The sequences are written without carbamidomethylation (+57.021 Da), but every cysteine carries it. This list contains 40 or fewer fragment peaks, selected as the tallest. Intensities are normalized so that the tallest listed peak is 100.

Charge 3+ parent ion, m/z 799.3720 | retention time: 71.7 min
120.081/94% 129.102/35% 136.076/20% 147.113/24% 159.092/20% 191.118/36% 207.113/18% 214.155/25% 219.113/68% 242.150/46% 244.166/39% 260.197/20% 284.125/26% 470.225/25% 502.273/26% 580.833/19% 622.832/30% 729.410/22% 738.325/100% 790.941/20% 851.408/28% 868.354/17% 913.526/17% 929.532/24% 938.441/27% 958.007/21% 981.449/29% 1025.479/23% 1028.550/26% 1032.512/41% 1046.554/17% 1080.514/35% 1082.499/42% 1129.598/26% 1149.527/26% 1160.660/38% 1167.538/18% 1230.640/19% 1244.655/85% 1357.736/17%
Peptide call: DGTWDVHGIVSFGSSLGCNYPK (0.99)
Molecular formula: C106H154N28O34S | Monoisotopic mass: 2395.0903 Da | Mass error: +1.6 ppm | Cleavages seen: 11 of 21 | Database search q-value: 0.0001 | Protein: pancreatic elastase II (ela2, F1Q5I4) | Precursor neutral mass: 2395.094 Da
Ions assigned: {"147.113": "y1", "244.166": "y2", "738.325": "y6", "851.408": "y7", "938.441": "y8", "1025.479": "y9", "1082.499": "y10", "868.354": "b8", "981.449": "b9", "1080.514": "b10", "1167.538": "b11", "129.102": "y1-H2O", "1149.527": "b11-H2O", "120.081": "imm F", "136.076": "imm Y", "159.092": "imm W"}

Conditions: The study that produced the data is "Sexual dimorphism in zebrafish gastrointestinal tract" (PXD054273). Sample species: Danio rerio. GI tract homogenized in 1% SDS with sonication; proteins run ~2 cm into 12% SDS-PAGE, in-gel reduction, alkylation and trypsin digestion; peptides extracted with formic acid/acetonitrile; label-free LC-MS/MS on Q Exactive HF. Sample conditions: material: gastrointestinal tract. Peptides were generated by digestion with trypsin. Measured on Q Exactive HF (HCD).